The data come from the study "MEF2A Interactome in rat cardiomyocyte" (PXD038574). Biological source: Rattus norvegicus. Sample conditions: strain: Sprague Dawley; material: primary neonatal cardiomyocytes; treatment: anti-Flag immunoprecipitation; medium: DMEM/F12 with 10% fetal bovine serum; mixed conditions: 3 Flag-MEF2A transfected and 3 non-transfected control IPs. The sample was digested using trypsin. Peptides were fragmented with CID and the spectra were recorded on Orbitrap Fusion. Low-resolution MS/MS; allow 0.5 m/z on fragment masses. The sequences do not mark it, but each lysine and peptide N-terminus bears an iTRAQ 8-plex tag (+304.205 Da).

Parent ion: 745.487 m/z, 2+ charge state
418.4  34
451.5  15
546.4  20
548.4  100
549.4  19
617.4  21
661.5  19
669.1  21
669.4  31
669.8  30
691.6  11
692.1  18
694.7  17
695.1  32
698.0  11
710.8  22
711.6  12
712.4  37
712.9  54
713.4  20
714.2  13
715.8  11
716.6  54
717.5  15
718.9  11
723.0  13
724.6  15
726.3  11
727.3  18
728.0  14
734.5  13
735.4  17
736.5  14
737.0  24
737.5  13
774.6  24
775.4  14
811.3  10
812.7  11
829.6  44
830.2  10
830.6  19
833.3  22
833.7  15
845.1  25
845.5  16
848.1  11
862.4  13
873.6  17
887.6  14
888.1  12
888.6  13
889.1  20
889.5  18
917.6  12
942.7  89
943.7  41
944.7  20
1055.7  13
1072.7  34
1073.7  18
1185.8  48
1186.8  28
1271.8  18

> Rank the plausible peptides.
RSLLPAPK [90%]

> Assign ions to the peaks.
451.5,y1
548.4,y2 or b2
661.5,b3
716.6,y4
717.5,y4 isotope
774.6,b4
775.4,b4 isotope
829.6,y5
942.7,y6
943.7,y6 isotope

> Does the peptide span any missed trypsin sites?
Yes, 1: after R1.

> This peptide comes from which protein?
RCG42745 (rCG_42745, A6K191), residues 93 to 100.